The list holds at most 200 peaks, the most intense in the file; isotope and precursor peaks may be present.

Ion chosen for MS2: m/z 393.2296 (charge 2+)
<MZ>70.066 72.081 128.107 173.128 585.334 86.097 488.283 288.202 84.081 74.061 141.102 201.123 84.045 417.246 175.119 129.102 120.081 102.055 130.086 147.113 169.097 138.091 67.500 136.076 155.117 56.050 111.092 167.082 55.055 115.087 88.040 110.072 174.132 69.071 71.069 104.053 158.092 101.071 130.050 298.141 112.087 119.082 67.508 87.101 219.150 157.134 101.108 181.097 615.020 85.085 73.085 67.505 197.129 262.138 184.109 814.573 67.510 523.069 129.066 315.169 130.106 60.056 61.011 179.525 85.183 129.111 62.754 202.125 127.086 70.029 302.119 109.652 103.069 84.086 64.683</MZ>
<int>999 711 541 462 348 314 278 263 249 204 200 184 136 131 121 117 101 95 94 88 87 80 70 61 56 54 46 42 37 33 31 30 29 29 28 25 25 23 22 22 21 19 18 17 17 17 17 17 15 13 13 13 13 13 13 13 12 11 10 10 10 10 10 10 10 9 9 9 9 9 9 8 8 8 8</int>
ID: VTPAELR
Confidence: 95%
Matched intensity: 68%
Bond coverage: 5 of 6
Precursor neutral mass: 784.445 Da
Order taken from the database: V1-T2
Peak assignments: [(70.066, "imm. P"), (71.069, "imm. P isotope"), (72.081, "imm. V"), (73.085, "imm. V isotope"), (74.061, "imm. T"), (84.045, "imm. E-H2O"), (86.097, "imm. L/I"), (87.101, "imm. L/I isotope"), (102.055, "imm. E"), (112.087, "imm. R-NH3"), (141.102, "internal PA-CO"), (158.092, "y1-NH3"), (169.097, "internal PA"), (173.128, "a2"), (174.132, "a2 isotope"), (175.119, "y1"), (201.123, "b2"), (202.125, "b2 isotope"), (288.202, "y2"), (298.141, "internal PAE"), (417.246, "y3"), (488.283, "y4"), (585.334, "y5")]

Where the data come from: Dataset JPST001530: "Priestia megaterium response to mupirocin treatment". Organism of origin: Priestia megaterium NBRC 15308 = ATCC 14581. Experimental condition: strain: NBRC 15308 (ATCC 14581). Proteins were cut into peptides with trypsin. These spectra were measured on Q Exactive.